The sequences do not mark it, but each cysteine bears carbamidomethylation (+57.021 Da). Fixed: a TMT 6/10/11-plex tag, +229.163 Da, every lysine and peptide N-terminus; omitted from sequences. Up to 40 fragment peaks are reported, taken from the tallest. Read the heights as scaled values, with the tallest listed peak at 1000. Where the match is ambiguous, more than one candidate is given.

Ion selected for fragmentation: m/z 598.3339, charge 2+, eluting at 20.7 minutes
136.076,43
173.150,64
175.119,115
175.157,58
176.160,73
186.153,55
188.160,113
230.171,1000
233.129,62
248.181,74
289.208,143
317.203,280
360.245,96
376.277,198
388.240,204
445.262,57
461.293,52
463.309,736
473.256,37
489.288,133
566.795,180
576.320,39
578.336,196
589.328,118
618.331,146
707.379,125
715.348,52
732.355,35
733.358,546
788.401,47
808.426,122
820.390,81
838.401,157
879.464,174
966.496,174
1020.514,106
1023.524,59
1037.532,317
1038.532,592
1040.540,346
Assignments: {"376.277": "y1 +K", "463.309": "y2 +S", "808.426": "y5 +EES", "879.464": "y6 +A", "317.203": "b1 +S", "388.240": "b2 +A", "733.358": "b5 +EES", "820.390": "b6 +S", "715.348": "b5-H2O", "289.208": "a1", "360.245": "a2", "489.288": "a3", "589.328": "p-H2O++", "230.171": "cleaved tag"}
Peptide call: SAEESSK 75%; or another sequence or form 25%

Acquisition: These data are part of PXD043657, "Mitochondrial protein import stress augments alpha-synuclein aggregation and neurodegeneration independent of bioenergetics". Sample origin: Mus musculus. Mouse model of Parkinson disease expressing A53T alpha-synuclein was compared with the same model carrying a mild mitochondrial protein import clogger (Ant1 mutant). Detergent-insoluble fractions of spinal cord were analysed by TMT proteomics to find co-aggregating mitochondrial proteins. Sample details: material: spinal cord, Triton X-100 insoluble fraction; extract: 0.5% Triton X-100 insoluble fraction. The peptides result from digestion with trypsin. Recorded on Orbitrap Fusion Lumos.